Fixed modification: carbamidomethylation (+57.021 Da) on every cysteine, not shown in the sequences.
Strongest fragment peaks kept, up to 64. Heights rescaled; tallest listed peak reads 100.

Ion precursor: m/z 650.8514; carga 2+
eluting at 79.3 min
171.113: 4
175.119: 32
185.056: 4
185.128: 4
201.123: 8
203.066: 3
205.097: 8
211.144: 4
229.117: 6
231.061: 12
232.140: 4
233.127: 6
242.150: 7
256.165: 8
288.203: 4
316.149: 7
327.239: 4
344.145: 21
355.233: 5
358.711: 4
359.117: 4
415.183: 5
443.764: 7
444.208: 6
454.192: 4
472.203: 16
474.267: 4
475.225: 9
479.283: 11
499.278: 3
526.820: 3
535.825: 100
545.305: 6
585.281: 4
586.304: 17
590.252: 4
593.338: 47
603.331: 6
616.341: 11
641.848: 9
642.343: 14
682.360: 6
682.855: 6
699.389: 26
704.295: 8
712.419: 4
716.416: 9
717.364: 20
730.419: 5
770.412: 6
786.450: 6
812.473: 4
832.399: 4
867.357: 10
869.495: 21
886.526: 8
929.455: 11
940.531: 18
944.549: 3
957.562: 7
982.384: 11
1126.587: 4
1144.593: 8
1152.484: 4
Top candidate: DDIAGILSANRR, 99%
Monoisotopic mass: 1299.6895 Da
Mass error: -1.0 ppm
Intensity explained: 71%
Bond coverage: 8 of 11
Observed mass: 1299.688 Da
Residues whose order the peaks leave open: S8-R11
Peak labels: 175.119 y1+; 603.331 y5+; 716.416 y6+; 358.711 y6++; 886.526 y8+; 443.764 y8++; 957.562 y9+; 479.283 y9++; 535.825 y10++; 593.338 y11++; 231.061 b2+; 344.145 b3+; 415.183 b4+; 472.203 b5+; 585.281 b6+; 1126.587 b11+; 499.278 y4-NH3+; 586.304 y5-NH3+; 699.389 y6-NH3+; 812.473 y7-NH3+; 869.495 y8-NH3+; 940.531 y9-NH3+; 526.820 y10-H2O++; 454.192 b5-H2O+; 203.066 a2+; 316.149 a3+; 444.208 a5+; 641.848 prec-H2O++; 642.343 prec-NH3++; 171.113 int GI; 185.128 int IA; 201.123 int LS; 229.117 int DI; 242.150 int IAG; 355.233 int IAGI
Probably co-isolated: FGLDYNDANDR, charge 2, m/z 650.28; its peaks: 205.097 b2+; 475.225 y4+; 590.252 y5+; 704.295 y6+; 867.357 y7+; 982.384 y8+; 1152.484 y10+

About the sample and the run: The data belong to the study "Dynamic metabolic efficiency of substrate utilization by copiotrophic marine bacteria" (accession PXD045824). The study covers Alteromonas macleodii and Ruegeria pomeroyi DSS-3. Sample details: strain: DSS-3; material: cells; medium: acetate. The protease here was trypsin. The experiment used Orbitrap Fusion as its mass spectrometer.